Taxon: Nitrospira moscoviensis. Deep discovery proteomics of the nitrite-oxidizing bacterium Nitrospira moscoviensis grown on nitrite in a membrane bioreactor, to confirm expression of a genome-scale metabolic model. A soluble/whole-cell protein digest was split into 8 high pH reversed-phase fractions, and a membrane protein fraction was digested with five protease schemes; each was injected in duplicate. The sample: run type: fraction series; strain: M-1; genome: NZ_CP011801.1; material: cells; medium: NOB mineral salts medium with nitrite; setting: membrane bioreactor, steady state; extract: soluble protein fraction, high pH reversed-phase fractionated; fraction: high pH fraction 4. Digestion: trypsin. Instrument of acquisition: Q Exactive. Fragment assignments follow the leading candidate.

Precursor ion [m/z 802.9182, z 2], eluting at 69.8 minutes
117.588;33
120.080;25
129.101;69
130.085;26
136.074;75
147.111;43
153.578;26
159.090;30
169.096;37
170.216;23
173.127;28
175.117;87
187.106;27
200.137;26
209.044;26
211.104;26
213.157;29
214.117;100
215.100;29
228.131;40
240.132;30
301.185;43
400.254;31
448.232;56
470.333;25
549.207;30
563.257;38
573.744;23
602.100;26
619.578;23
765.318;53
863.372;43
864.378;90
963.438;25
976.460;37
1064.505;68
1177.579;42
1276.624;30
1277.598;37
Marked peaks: 864.378 = y8, 175.117 = y1, 1064.505 = y10, 448.232 = y4, 765.318 = y7, 1177.579 = y11, 563.257 = y5, 1276.624 = y12, 963.438 = y9
Top candidate: ASGIVITVVSDDAAMR (0.99)
PTMs: none | Precursor error: -1.3 ppm | Share of listed intensity explained: 31% | From protein: Putative 3-hydroxyisobutyrate dehydrogenase (NITMOv2_2331, A0A0K2GCR0) | Protein positions: 61-76 | Organism: Nitrospira moscoviensis